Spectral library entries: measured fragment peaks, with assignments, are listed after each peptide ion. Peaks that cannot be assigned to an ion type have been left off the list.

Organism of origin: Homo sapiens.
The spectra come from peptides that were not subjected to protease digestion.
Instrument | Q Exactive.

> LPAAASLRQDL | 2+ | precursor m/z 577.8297
(132.102, 5) <y1>
(141.102, 8) <internal-PA-CO>
(169.097, 13) <internal-PA>
(183.149, 9) <a2>
(211.144, 10) <b2>
(240.134, 12) <internal-PAA>
(282.181, 7) <b3>
(311.171, 7) <internal-PAAA>
(325.224, 4) <a4>
(353.218, 4) <b4>
(531.287, 3) <y4>
(568.828, 5) <precursor-H2O^2>
(644.374, 6) <y5>
(731.406, 30) <y6>
(802.444, 42) <y7>
(873.479, 61) <y8>
(944.516, 71) <y9>
(1023.548, 7) <b10>
(1041.570, 100) <y10>
Match confidence: 99%

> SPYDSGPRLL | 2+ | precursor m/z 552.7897
(132.102, 16) <y1>
(136.076, 36) <immonium Y>
(157.097, 34) <a2>
(185.092, 31) <b2>
(254.162, 6) <internal-PR>
(279.097, 5) <internal-YD>
(330.145, 5) <b3-H2O>
(348.153, 5) <b3>
(376.149, 5) <internal-PYD>
(463.182, 10) <b4>
(498.338, 10) <y4>
(500.263, 5) <y9-H2O^2>
(555.359, 26) <y5>
(642.393, 72) <y6>
(739.415, 5) <y7-H2O>
(757.420, 91) <y7>
(920.483, 100) <y8>
(1017.544, 58) <y9>
Match confidence: 99%

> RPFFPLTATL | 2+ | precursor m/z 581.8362
(120.079, 4) <immonium F>
(132.102, 11) <y1>
(145.097, 5) <internal-TA-CO>
(173.092, 13) <internal-TA>
(215.139, 8) <y2-H2O>
(233.150, 40) <y2>
(254.161, 4) <b2>
(256.129, 3) <internal-TAT-H2O>
(274.140, 3) <internal-TAT>
(286.176, 11) <y3-H2O>
(387.223, 7) <y4-H2O>
(401.230, 4) <b3>
(520.302, 7) <a4>
(548.298, 45) <b4>
(645.348, 24) <b5>
(730.439, 20) <a6>
(758.432, 66) <b6>
(831.486, 13) <a7>
(841.473, 88) <b7-H2O>
(859.482, 75) <b7>
(902.524, 60) <a8>
(912.505, 27) <b8-H2O>
(930.519, 100) <b8>
(1003.572, 6) <a9>
(1013.555, 16) <b9-H2O>
(1031.567, 30) <b9>
Match confidence: 99%